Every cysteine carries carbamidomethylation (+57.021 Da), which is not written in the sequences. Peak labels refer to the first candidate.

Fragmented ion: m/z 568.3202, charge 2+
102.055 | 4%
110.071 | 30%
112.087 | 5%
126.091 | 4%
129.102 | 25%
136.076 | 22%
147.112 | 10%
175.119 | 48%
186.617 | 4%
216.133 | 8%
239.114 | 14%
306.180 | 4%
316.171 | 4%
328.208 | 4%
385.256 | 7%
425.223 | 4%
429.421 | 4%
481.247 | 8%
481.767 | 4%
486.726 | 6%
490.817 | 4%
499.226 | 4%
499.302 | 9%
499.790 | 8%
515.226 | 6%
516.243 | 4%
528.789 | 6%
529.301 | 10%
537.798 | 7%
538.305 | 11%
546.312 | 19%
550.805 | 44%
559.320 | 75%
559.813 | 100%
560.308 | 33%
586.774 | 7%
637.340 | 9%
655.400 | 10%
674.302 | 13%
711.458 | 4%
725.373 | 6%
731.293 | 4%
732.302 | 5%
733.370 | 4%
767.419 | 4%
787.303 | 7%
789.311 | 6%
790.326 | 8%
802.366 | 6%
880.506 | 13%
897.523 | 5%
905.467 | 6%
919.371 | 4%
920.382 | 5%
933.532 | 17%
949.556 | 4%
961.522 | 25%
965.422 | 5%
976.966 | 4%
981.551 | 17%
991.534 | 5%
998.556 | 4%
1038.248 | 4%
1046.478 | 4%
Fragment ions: 102.055 (imm E); 110.071 (imm H); 112.087 (imm R-NH3); 175.119 (y1); 239.114 (b2); 328.208 (y5²⁺); 385.256 (y3); 481.247 (b4); 499.302 (y4); 499.790 (y8²⁺); 559.320 (p-H2O²⁺); 559.813 (p-NH3²⁺); 637.340 (b5); 655.400 (y5); 733.370 (b6-H2O); 767.419 (y6-NH3); 880.506 (y7-NH3); 897.523 (y7); 933.532 (a8); 961.522 (b8); 981.551 (y8-NH3)
Shortlist:
* HTLERNPIR 99%
Molecular formula: C48H82N18O14
Theoretical neutral mass: 1134.6258 Da
Precursor error: +0.1 ppm
Explained intensity: 54%
Order not fixed by the main ion series: L3-E4, P7-I8

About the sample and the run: Sample conditions: run type: standard. Ion dissociation was performed by HCD. No biological sample was used; the peptides were synthesised.